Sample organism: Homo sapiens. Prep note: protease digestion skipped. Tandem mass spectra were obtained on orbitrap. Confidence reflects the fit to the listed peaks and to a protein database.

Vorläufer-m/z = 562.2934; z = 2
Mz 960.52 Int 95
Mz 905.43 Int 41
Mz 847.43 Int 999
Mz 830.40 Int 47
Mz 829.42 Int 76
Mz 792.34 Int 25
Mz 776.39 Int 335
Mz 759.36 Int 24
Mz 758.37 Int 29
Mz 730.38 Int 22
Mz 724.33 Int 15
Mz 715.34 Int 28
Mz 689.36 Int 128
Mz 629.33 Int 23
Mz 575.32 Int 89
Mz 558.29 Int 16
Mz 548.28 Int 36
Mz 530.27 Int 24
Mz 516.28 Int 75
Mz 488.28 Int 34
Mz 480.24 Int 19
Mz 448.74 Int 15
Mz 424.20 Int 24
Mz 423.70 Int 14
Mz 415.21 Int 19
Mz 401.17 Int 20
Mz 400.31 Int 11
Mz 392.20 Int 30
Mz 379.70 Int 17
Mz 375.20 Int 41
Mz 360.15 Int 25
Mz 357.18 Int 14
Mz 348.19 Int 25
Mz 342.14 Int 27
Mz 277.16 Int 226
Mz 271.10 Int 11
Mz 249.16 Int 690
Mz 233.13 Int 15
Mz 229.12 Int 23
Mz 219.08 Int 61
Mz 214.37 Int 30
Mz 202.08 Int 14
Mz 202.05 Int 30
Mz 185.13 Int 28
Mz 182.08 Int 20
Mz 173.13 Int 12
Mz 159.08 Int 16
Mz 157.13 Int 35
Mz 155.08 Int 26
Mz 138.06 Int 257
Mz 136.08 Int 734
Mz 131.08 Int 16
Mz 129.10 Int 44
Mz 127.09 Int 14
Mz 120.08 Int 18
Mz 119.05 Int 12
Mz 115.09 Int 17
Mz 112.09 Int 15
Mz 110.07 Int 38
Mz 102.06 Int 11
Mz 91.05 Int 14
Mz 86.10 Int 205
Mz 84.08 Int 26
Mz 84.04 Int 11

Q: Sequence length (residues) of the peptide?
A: 10 residues.

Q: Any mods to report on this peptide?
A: No, there is none to report.

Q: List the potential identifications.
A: YLASNSIREA
Estimated confidence: 99%

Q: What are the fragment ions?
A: 375.20 y(3), 488.28 y(4), 575.32 y(5), 689.36 y(6), 776.39 y(7), 847.43 y(8), 960.52 y(9), 277.16 b(2), 348.19 b(3), 558.29 y(5)-17, 758.37 y(7)-18, 759.36 y(7)-17, 379.70 y(7)-18^2, 829.42 y(8)-18, 830.40 y(8)-17, 415.21 y(8)-18^2, 249.16 a(2), 131.08 int. AS-28, 157.13 int. LA-28, 159.08 int. AS, 185.13 int. LA, 202.08 int. SN, 360.15 int. ASNS, 84.04 immonium E-18, 86.10 immonium L/I, 102.06 immonium E, 112.09 immonium R-17, 136.08 immonium Y

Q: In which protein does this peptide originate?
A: Anaphase-promoting complex subunit 7 (ANAPC7, Q9UJX3), residues 383 to 392.

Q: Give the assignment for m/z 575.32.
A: Ion: y(5). m/z: 575.32. Corresponds to the last 5 residues (SIREA), charge 1+.